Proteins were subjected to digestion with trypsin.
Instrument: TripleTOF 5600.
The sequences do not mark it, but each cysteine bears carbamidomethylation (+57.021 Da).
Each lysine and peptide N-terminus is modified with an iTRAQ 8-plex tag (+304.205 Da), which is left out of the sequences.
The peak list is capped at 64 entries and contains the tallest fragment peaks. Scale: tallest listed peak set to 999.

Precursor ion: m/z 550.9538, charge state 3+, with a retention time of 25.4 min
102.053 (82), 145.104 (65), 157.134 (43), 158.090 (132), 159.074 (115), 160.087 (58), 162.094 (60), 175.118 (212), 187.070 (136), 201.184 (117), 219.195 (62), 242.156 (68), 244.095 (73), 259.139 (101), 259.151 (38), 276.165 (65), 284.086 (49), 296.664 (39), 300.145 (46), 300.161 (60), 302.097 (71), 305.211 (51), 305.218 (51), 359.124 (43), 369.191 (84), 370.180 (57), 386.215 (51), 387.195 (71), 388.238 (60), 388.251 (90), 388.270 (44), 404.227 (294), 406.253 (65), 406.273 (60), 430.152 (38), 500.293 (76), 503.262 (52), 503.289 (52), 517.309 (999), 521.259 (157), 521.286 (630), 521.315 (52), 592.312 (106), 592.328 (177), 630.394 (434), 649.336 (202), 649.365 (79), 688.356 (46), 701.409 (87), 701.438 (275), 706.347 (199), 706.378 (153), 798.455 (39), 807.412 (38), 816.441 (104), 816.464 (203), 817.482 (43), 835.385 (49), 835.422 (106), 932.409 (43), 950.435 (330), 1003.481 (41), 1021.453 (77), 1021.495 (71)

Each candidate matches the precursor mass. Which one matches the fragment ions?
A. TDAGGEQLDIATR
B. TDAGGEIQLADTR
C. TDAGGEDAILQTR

Answer: C, TDAGGEDAILQTR. Matched ions (b and y): 9 for A, 9 for B and 14 for C.

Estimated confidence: 0.99
Fragment matches:
y1-NH3	158.090
y1	175.118
internal-DA	187.070
y2-NH3	259.139
y2	276.165
internal-GED-H2O	284.086
internal-GED	302.097
intact tag	305.211
y3-H2O	386.215
y3-NH3	387.195
y3	404.227
b1	406.253
y4	517.309
b2	521.286
b3	592.328
y5	630.394
b4	649.336
b5-H2O	688.356
y6	701.438
b5	706.378
y7-H2O	798.455
a6	807.412
y7	816.464
b6	835.422
b7-H2O	932.409
b7	950.435
b8-H2O	1003.481